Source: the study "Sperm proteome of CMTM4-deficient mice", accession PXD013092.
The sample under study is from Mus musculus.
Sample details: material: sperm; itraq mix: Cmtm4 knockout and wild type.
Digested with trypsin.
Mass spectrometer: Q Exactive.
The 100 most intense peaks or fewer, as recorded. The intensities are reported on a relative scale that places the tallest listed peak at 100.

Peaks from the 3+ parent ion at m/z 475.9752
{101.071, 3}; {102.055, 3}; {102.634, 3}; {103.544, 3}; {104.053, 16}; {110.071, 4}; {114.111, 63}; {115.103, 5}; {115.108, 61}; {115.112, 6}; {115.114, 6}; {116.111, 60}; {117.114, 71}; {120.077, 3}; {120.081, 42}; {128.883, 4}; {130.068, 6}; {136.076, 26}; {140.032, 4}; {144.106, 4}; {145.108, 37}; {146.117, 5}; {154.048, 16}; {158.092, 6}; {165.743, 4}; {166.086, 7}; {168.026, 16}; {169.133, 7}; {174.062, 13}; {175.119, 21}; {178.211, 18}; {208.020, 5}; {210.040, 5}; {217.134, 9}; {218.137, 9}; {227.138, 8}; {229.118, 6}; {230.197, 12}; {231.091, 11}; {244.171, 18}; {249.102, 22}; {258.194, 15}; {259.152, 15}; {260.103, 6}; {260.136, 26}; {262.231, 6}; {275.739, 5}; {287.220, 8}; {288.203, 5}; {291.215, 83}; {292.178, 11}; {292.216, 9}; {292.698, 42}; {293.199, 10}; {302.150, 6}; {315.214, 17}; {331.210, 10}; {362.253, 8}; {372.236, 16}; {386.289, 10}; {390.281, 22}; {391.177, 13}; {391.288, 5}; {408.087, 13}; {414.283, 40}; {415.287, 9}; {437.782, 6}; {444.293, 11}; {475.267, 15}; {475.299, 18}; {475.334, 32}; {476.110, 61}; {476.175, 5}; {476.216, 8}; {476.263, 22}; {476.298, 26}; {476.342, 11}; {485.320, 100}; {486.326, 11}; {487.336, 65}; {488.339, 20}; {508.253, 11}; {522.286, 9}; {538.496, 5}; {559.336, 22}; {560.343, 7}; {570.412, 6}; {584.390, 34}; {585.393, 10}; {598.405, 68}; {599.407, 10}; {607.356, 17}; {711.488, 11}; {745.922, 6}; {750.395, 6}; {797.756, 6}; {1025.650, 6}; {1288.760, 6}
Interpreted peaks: y1 (291.22) | y2 (390.28) | y3 (487.34) | y3^2+ (244.17) | y4 (584.39) | y4^2+ (292.70) | b2 (315.21) | b3 (414.28) | b4 (485.32) | b5 (598.41) | b6 (711.49) | a2 (287.22) | a3 (386.29) | a5 (570.41) | Imm-M (104.05) | whole tag (145.11) | reporter ion (114.11) | reporter ion (115.10) | reporter ion (115.11) | reporter ion (115.11) | reporter ion (115.11) | reporter ion (116.11) | reporter ion (117.11) | y1 iso1 (292.22) | y4^2+ iso1 (293.20) | y2 iso1 (391.29) | b3 iso1 (415.29) | b4 iso1 (486.33) | y3 iso1 (488.34) | y4 iso1 (585.39) | b5 iso1 (599.41)
Proposed peptide: [iTRAQ4plex]-GLVALLMPPVK[iTRAQ4plex]
Reliability: 98%
Elemental formula: C62[13C]6H120N14[15N]2O14S
Mass error: +0.4 ppm
Bonds covered: 9 of 10
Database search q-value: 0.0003
Protein: Armadillo-like helical domain containing 1 (Armh1, E9Q963)
Organism: Mus musculus
Precursor neutral mass: 1424.904 Da
Order not fixed by the main ion series: G1-L2